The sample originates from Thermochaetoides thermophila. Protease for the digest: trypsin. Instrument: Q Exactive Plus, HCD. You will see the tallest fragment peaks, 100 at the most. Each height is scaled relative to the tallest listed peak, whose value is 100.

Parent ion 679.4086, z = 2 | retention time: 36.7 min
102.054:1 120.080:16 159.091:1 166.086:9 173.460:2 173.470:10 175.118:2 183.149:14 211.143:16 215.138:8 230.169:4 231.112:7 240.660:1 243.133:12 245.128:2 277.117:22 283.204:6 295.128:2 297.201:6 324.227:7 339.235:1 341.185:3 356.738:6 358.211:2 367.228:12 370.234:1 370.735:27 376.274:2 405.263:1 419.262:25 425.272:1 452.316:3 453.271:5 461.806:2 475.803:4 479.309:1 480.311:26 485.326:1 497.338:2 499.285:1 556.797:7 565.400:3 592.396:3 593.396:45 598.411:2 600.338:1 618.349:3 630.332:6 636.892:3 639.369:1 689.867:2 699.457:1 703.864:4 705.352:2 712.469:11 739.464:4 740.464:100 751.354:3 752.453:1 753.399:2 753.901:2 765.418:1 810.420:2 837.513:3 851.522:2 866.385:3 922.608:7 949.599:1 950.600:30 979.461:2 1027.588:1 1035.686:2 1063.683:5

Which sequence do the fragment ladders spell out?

Converting the precursor at m/z 679.4086 (2+) to neutral mass gives 1356.803 Da.

y ions, from the C-terminus, starting at water plus a proton (19.018):
y1 166.086: +147.068 = F
y2 295.128: +129.042 = E
y ion 618.349: +323.221 = residues not identified by this step
y ion 765.418: +147.069 = F
Remaining mass between the last y ion and MH+: 592.39 = residues not identified by this step

b series read N-terminus first; origin at a proton (1.007):
b1 367.228: +366.221 = H with the terminal +229.16
b2 480.311: +113.083 = L/I
b3 593.396: +113.085 = L/I
b4 740.464: +147.068 = F
b5 837.513: +97.049 = P
b6 950.600: +113.087 = L/I
b7 1063.683: +113.083 = L/I
Remaining mass between the last b ion and MH+ - H2O: 276.12 = a gap that fits E + F (order open)

The sequence assigned to this spectrum is (tmt)-HLLFPLLEF, and its computed mass is 1356.801 Da. The masses do not tell L from I, so that choice is not read from the ladders.

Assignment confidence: very high
Peak labels:
E immonium 102.054
F immonium 120.080
y1 166.086
internal-PL-CO 183.149
internal-PL 211.143
internal-LE-CO 215.138
intact tag 230.169
internal-LE 243.133
internal-FP 245.128
y2-H2O 277.117
y2 295.128
internal-PLL 324.227
a1 339.235
internal-LFP 358.211
b1 367.228
b4 2+ 370.735
b5 2+ 419.262
a2 452.316
internal-PLLE 453.271
b6 2+ 475.803
b2 480.311
a3 565.400
b3 593.396
y5-H2O 600.338
y5 618.349
a4 712.469
b4 740.464
y6 765.418
b5 837.513
a6 922.608
b6 950.600
a7 1035.686
b7 1063.683